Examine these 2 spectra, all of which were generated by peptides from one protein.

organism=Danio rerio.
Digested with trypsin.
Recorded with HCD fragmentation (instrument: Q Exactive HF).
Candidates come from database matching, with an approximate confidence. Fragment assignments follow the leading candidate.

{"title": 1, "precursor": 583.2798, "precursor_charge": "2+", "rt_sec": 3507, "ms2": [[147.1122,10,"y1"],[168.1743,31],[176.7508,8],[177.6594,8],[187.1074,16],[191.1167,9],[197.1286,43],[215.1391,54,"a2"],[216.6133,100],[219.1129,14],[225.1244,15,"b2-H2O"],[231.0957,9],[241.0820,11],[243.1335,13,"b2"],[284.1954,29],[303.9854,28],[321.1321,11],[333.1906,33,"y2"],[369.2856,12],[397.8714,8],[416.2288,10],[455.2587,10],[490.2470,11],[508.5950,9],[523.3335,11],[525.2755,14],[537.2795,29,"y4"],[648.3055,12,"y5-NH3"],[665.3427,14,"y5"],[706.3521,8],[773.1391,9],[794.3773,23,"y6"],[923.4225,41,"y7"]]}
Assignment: EIEEQGFWK, 99%

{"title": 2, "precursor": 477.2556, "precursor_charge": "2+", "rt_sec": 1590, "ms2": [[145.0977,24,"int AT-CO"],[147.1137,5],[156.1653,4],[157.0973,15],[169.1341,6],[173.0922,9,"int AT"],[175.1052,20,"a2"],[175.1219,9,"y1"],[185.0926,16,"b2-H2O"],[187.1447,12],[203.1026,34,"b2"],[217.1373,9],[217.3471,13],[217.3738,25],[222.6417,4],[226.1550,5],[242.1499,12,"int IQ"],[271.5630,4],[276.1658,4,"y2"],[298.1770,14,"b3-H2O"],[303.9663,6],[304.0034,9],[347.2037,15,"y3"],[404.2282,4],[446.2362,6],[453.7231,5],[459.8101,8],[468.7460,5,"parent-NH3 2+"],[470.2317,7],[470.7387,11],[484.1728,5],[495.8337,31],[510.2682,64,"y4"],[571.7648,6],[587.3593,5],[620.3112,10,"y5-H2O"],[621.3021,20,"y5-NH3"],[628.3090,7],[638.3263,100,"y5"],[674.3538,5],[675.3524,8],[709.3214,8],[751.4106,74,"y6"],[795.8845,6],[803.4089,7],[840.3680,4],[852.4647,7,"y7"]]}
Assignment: TTIQYATR, 99%

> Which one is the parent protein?
Palmitoyl-protein thioesterase ABHD10, mitochondrial (abhd10a, A0A8M2BCX5).

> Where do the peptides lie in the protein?
TTIQYATR (34-41), EIEEQGFWK (177-185).

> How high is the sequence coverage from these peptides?
Coverage 6% (17/286 residues).